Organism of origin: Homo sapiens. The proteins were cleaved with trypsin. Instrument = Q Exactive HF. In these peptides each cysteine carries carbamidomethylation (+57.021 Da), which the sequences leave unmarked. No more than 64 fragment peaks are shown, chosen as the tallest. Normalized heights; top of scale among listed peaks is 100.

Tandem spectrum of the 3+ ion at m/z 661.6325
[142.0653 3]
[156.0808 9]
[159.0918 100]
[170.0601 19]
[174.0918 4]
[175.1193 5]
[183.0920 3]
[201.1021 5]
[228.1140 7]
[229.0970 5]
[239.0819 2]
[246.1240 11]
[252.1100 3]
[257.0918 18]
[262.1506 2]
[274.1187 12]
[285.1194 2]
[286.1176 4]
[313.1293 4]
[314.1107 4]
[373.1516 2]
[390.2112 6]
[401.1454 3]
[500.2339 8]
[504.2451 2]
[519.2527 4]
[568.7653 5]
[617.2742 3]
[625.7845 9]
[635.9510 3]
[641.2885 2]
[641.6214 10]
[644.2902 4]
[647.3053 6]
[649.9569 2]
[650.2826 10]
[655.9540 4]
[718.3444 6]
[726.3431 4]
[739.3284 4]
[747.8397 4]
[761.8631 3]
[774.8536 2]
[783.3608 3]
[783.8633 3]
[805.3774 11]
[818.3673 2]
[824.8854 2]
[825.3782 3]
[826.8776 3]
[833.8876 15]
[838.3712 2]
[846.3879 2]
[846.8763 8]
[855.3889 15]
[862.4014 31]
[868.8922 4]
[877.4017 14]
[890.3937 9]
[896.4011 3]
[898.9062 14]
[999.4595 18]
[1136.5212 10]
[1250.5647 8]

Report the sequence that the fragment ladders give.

Given a precursor m/z of 661.6325 and a charge of 3+, the neutral mass equals 1981.876 Da.

Reading the y ions from the C-terminus, with water plus a proton (19.018) as the start:
y1 175.1193: +156.1015 = R
y2 262.1506: +87.0313 = S
y3 390.2112: +128.0606 = Q
y4 519.2527: +129.0415 = E
y5 647.3053: +128.0526 = Q
y6 718.3444: +71.0391 = A
y7 805.3774: +87.0330 = S
y8 862.4014: +57.0240 = G
y9 999.4595: +137.0581 = H
y10 1136.5212: +137.0617 = H
y11 1250.5647: +114.0435 = N
Between the last y ion and the whole peptide (MH+): 732.32 = a gap (residues unknown)

Combined: {732.32}NHHGSAQEQSR. These steps give only the mass of each gap.

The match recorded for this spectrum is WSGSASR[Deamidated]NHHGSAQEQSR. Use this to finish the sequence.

732.32: WSGSASR[Deamidated], 732.319 by calculation
The peptide's calculated mass is 1981.874 Da.

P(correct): 90%
Ion assignments:
159.09	Imm-W
175.12	y1
246.12	a2
252.11	int. NH
262.15	y2
274.12	b2
313.13	b3-H2O
390.21	y3
500.23	y9^2
519.25	y4
568.77	y10^2
617.27	y11-NH3^2
625.78	y11^2
647.31	y5
655.95	precursor-NH3^3
718.34	y6
739.33	y13-NH3^2
747.84	y13^2
774.85	y14-NH3^2
783.36	y14^2
783.86	y14^2 iso1
805.38	y7
818.37	y15-NH3^2
826.88	y15^2
846.39	y16-H2O^2
846.88	y16-NH3^2
855.39	y16^2
862.40	y8
890.39	y17-NH3^2
898.91	y17^2
999.46	y9
1136.52	y10
1250.56	y11